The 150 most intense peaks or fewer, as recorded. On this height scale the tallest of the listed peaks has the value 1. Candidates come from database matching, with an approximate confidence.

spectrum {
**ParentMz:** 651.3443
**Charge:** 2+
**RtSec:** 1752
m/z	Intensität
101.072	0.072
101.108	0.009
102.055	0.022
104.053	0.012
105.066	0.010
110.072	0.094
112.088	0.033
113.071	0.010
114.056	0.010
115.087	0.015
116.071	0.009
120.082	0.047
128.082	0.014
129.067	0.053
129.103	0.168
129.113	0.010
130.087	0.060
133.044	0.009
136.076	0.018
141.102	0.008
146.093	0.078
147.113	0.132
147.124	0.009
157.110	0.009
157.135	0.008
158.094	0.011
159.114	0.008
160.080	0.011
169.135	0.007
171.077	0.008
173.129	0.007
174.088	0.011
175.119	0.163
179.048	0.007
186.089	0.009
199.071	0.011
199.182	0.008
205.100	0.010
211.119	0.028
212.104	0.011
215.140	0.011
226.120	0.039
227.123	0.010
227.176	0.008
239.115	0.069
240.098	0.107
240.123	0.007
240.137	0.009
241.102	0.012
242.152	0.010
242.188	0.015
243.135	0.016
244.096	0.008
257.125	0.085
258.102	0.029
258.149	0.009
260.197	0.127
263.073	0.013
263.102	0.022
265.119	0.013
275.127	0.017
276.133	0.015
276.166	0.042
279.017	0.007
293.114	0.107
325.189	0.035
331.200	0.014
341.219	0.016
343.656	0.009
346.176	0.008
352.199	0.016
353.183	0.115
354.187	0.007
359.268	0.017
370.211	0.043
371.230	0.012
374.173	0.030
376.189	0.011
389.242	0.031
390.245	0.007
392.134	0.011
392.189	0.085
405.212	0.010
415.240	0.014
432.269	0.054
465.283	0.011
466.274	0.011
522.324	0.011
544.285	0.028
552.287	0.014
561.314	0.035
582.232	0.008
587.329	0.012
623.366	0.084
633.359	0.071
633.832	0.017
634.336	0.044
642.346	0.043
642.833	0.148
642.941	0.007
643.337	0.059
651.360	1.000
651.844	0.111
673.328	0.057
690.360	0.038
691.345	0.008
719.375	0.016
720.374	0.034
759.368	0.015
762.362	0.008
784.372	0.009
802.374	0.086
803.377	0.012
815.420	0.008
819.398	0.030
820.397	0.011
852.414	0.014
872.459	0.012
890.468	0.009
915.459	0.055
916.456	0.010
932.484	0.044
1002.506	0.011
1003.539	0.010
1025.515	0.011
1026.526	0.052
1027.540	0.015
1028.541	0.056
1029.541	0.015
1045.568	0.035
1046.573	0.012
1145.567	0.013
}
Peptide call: QQLLEEERTR (0.99)
Mods: none; Formula: C53H92N18O20; Share of listed intensity explained: 36%; Cleavages seen: 8 of 9; From protein: Ribosome biogenesis protein SLX9 homolog (SLX9, Q9NSI2); Measured neutral mass: 1300.674 Da
Annotated peaks: a1 (101.07), immonium E (102.06), immonium R-NH3 (112.09), immonium R (129.11), y1-H2O (157.11), y1-NH3 (158.09), y1 (175.12), internal-LL-CO (199.18), internal-LE-CO (215.14), internal-LL (227.18), b2-H2O (239.12), b2-NH3 (240.10), b2-NH3+i (241.10), internal-QL (242.15), internal-LE (243.14), b2 (257.13), y2 (276.17), b3-H2O (352.20), b3-NH3 (353.18), b3-NH3+i (354.19), b3 (370.21), y3-NH3 (415.24), y3 (432.27), b4-H2O (465.28), y4-NH3 (544.29), y4 (561.31), p-H2O²⁺ (642.35), p-NH3²⁺ (642.83), p-NH3²⁺+i (643.34), y5-NH3 (673.33), y5 (690.36), y6-NH3 (802.37), y6-NH3+i (803.38), y6 (819.40), y6+i (820.40), b7-H2O (852.41), y7-NH3 (915.46), y7-NH3+i (916.46), y7 (932.48), b8 (1026.53), y8-NH3 (1028.54), y8-NH3+i (1029.54), y8 (1045.57), y8+i (1046.57)

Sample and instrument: The material is from Homo sapiens. The sample: material: cell line; strain: CAOV3. Protein digestion was performed with trypsin. Fragmentation | HCD.